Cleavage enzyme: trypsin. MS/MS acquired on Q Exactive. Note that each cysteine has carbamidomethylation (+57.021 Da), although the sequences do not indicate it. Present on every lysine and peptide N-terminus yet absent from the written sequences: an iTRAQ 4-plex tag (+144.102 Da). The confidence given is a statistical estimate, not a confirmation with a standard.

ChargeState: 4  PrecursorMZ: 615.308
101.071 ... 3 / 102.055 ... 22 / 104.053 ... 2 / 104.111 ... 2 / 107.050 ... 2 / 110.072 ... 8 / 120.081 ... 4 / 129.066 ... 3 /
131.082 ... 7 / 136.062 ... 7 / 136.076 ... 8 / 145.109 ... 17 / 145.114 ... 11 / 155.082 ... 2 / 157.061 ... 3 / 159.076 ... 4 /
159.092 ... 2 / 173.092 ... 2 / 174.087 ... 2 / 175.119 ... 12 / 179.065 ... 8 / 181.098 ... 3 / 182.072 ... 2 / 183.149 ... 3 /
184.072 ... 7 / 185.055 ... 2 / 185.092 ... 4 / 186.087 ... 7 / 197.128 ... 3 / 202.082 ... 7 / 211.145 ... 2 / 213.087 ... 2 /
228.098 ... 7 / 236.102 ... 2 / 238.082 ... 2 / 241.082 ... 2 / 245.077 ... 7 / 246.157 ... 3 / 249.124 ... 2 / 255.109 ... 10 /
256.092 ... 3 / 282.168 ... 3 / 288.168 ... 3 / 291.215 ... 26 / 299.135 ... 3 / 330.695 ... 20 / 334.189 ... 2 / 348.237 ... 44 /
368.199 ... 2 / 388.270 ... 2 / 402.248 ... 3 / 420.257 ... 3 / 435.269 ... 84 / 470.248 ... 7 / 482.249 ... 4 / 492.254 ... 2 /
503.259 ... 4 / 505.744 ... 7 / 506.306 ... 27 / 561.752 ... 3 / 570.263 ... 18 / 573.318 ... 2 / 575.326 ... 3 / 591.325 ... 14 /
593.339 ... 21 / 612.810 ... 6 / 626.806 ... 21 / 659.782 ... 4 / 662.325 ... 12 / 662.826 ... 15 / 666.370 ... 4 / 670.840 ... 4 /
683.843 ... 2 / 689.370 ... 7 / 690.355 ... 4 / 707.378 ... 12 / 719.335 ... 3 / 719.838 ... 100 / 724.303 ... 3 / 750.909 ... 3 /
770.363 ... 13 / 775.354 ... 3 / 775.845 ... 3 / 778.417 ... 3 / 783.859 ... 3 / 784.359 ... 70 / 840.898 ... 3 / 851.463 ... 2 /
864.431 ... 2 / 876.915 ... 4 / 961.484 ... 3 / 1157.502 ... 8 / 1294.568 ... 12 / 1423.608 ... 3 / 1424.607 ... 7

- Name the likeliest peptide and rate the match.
  HAEQERDELADEIANSASGK
How sure: 99%
Could also be: none found

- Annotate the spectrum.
  b11^2 719.838; y3 435.269; b12^2 784.359; y2 348.237; y4 506.306; y1 291.215; imm(E) 102.055; y5 593.339; b9^2 626.806; b8^2 570.263; tag ion 145.109; b10^2+i 662.826; b10^2 662.325; y6 707.378; imm(H) 110.072; internal NS 202.082; internal DE 245.077; y6-18 689.370; internal AN 186.087; internal NS-18 184.072; internal SA-28 131.082; b7^2 505.744; internal SA 159.076; b3 482.249; y6-17 690.355; imm(Q) 101.071; b13^2 840.898; b12-18^2 775.354; b12-17^2 775.845; b1 282.168; y5-18^2 288.168; y7 778.417; y5-18 575.326; b8-17^2 561.752; internal NS-28 174.087

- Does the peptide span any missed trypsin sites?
  The chain stayed uncut after R6, which makes 1.